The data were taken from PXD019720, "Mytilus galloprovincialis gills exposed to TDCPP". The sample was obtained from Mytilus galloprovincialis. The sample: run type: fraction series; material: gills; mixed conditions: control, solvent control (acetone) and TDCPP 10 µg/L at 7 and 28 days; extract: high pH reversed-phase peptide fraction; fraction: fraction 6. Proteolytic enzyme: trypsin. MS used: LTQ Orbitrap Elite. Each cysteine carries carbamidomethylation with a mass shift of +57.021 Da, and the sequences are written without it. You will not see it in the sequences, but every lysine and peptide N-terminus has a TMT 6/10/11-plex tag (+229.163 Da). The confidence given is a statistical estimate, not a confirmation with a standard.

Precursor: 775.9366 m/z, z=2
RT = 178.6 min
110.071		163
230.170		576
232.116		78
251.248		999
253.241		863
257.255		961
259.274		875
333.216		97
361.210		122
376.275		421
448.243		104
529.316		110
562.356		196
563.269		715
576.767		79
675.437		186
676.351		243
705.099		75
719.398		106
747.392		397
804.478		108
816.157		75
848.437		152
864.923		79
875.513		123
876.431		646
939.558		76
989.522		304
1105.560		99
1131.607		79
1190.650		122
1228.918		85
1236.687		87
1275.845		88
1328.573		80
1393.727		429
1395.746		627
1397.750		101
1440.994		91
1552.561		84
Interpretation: MSDLAELWK
Probability correct: 0.99
Modified residues: only the fixed ones
Formula: C65[13C]8H117N13[15N]2O19S
Calculated mass: 1549.8580 Da
Backbone bonds with an ion: 8 of 8
Residues whose order the peaks leave open: none
Marked peaks: 230.17: whole tag | 333.22: a1 | 361.21: b1 | 376.28: y1 | 448.24: b2 | 562.36: y2 | 563.27: b3 | 675.44: y3 | 676.35: b4 | 719.40: a5 | 747.39: b5 | 804.48: y4 | 848.44: a6 | 875.51: y5 | 876.43: b6 | 989.52: b7 | 1190.65: y8